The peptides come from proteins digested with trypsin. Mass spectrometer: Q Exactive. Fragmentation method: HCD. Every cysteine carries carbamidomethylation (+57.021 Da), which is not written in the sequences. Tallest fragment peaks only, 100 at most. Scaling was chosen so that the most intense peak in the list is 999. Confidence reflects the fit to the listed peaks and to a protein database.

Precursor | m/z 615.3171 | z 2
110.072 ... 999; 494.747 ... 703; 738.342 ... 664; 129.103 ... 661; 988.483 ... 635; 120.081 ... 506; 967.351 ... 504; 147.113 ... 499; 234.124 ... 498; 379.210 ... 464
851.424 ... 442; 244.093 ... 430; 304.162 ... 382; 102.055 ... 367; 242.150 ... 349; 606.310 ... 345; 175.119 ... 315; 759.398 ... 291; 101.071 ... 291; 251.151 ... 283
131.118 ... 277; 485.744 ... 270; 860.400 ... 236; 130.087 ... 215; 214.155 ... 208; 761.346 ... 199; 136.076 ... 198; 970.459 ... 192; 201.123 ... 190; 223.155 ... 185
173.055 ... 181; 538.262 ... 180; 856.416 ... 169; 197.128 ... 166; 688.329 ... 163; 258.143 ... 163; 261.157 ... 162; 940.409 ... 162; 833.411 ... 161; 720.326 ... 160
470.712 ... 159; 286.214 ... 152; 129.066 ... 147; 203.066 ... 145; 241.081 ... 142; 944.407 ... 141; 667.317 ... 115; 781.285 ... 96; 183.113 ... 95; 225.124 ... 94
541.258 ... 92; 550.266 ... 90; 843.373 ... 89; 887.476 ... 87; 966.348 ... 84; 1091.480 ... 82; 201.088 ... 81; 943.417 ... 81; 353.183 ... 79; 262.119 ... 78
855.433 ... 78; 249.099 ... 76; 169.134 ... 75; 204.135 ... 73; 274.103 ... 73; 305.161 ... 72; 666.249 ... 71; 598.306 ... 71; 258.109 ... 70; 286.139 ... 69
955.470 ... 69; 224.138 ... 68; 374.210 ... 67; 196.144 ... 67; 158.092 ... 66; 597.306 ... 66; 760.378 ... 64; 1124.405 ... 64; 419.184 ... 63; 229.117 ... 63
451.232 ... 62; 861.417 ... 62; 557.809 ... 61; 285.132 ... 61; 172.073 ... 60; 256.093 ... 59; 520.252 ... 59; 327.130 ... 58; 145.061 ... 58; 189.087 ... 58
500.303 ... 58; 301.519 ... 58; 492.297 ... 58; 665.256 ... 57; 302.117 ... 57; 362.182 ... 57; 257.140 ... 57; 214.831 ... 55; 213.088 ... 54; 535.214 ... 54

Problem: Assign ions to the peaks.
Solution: 101.071 [imm Q]; 102.055 [imm E]; 110.072 [imm H]; 129.103 [y1-H2O]; 130.087 [y1-NH3]; 147.113 [y1]; 201.088 [int(AE)]; 204.135 [y2]; 214.155 [a2]; 223.155 [int(HL-CO)]; 224.138 [b2-H2O]; 225.124 [b2-NH3]; 242.150 [b2]; 251.151 [int(HL)]; 261.157 [y3]; 362.182 [b3-NH3]; 379.210 [b3]; 451.232 [y4]; 485.744 [y9-H2O 2+]; 492.297 [b4]; 494.747 [y9 2+]; 520.252 [y5-H2O]; 538.262 [y5]; 550.266 [y10-NH3 2+]; 606.310 [prec-H2O 2+]; 667.317 [y6]; 720.326 [y7-H2O]; 738.342 [y7]; 833.411 [y8-H2O]; 851.424 [y8]; 970.459 [y9-H2O]; 988.483 [y9]

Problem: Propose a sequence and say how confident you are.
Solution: LQHLAESW[Trp->Kynurenin]GGK (0.90)

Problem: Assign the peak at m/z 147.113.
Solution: The identity of the m/z 147.113 peak is y1: the last residue (K), charge 1+.